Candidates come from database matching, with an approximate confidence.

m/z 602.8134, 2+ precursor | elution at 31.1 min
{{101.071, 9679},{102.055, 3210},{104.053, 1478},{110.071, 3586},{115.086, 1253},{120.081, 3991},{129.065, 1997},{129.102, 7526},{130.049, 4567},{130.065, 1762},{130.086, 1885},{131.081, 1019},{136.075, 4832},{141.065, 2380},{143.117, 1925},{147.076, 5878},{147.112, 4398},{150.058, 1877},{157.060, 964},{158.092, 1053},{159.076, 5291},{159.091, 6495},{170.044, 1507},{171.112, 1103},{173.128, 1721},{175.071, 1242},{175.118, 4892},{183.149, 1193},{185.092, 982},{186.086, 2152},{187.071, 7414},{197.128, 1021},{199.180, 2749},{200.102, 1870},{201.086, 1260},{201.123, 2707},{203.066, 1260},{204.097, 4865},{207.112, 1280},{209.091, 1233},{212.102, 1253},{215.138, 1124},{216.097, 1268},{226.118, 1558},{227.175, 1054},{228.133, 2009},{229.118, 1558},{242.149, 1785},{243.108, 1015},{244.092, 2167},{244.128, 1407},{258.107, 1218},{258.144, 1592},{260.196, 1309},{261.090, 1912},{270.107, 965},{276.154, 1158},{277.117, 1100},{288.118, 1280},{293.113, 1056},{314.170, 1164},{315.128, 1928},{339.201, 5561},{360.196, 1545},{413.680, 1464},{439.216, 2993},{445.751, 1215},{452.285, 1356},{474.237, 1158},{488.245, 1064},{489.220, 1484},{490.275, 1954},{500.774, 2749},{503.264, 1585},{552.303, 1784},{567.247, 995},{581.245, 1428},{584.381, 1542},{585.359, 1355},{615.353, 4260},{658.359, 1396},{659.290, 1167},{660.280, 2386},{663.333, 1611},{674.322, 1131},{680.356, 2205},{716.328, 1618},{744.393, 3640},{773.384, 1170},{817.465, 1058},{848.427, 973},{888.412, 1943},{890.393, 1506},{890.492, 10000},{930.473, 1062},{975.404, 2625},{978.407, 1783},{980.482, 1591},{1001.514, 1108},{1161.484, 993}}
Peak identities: y1 +K = 147.11 | y2 +E = 276.15 | y3 +Y = 439.22 | y4 +I = 552.30 | y5 +Q = 680.36 | y7 +PI = 890.49 | y7++ = 445.75 | b2 +AD = 187.07 | b3 +Q = 315.13 | y1-H2O = 129.10 | y1-NH3 = 130.09 | y2-H2O = 258.14 | y5-NH3 = 663.33 | y8-H2O++ = 500.77 | a2 = 159.08 | int(QPI) = 339.20 | int(PIQI) = 452.29 | int(PIQIYE) = 744.39 | imm. Q = 101.07 | imm. E = 102.06 | imm. Y = 136.08
Candidates, best first:
- ADQPIQIYEK (confidence 99%)
Theoretical neutral mass: 1203.6136 Da; Explained intensity: 36%; Bond coverage: 7 of 9; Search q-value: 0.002; Protein match: cAMP-dependent protein kinase (LOC116293512, A0A6P8HVZ2); Location: 240-249; Cleavage: one end was not made by the enzyme

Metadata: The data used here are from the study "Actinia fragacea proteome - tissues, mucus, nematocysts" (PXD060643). The analysed material came from Actinia fragacea. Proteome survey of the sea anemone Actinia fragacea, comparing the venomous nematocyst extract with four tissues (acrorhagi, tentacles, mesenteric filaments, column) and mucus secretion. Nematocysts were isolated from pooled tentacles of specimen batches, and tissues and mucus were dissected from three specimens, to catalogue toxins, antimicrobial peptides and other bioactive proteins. The sample: extract: SDT buffer protein extract, trypsin digest. The proteins had been digested by trypsin. The instrument in this experiment was Q Exactive HF; ions were fragmented by HCD.